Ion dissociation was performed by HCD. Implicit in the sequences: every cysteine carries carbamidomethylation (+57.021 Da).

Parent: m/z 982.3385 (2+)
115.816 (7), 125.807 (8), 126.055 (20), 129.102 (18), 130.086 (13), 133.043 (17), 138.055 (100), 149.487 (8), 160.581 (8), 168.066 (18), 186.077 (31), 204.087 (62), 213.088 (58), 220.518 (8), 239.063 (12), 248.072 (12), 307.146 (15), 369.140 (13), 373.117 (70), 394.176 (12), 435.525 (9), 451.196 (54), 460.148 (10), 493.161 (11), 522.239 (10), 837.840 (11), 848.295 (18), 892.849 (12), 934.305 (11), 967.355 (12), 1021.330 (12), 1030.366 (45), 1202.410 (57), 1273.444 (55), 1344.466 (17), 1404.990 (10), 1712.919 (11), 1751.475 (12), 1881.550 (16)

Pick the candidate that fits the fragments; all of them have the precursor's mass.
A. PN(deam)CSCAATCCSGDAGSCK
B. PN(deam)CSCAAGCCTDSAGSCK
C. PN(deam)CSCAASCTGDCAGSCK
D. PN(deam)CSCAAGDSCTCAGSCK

Result: D, PN(deam)CSCAAGDSCTCAGSCK. b and y ions with a match: 9 for A, 9 for B, 9 for C and 12 for D.

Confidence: very high, 99%
Assigned peaks:
| m/z | ion |
|---|---|
| 129.102 | y1-H2O |
| 130.086 | y1-NH3 |
| 133.043 | imm. C(cam) |
| 213.088 | b2 |
| 248.072 | int(CS) |
| 307.146 | y2 |
| 373.117 | b3 |
| 394.176 | y3 |
| 451.196 | y4 |
| 460.148 | b4 |
| 522.239 | y5 |
| 934.305 | b9 |
| 1021.330 | b10 |
| 1030.366 | y9 |
| 1202.410 | y11 |
| 1273.444 | y12 |